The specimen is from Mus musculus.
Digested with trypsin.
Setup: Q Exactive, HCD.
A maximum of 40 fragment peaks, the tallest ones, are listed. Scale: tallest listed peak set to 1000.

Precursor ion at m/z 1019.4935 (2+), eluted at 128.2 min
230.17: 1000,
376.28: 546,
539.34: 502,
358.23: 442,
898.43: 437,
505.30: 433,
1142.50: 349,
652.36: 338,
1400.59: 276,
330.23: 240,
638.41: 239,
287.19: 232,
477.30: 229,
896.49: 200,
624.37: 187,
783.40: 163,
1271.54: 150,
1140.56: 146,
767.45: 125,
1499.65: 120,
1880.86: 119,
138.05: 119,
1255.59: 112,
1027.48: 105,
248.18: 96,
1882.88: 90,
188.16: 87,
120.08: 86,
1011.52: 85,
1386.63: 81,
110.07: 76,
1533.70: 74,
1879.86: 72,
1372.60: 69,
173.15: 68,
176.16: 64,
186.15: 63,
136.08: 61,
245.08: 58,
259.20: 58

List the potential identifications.
(+229.16)-GAFFMDEDEEVYK(+229.16)
ID confidence: 99%
Not ruled out: none in contention

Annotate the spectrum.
[(120.08, "imm F"), (136.08, "imm Y"), (230.17, "tag ion"), (245.08, "int DE"), (259.20, "a1"), (287.19, "b1"), (330.23, "a2"), (358.23, "b2"), (376.28, "y1"), (477.30, "a3"), (505.30, "b3"), (539.34, "y2"), (624.37, "a4"), (638.41, "y3"), (652.36, "b4"), (767.45, "y4"), (783.40, "b5"), (896.49, "y5"), (898.43, "b6"), (1011.52, "y6"), (1027.48, "b7"), (1140.56, "y7"), (1142.50, "b8"), (1255.59, "y8"), (1271.54, "b9"), (1372.60, "a10"), (1386.63, "y9"), (1400.59, "b10"), (1499.65, "b11"), (1533.70, "y10")]

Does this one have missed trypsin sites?
No site was missed.

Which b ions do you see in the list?
b1, b2, b3, b4, b5, b6, b7, b8, b9, b10 and b11.

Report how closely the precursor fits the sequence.
We calculate m/z 1019.4976, so the error is -4.0 ppm.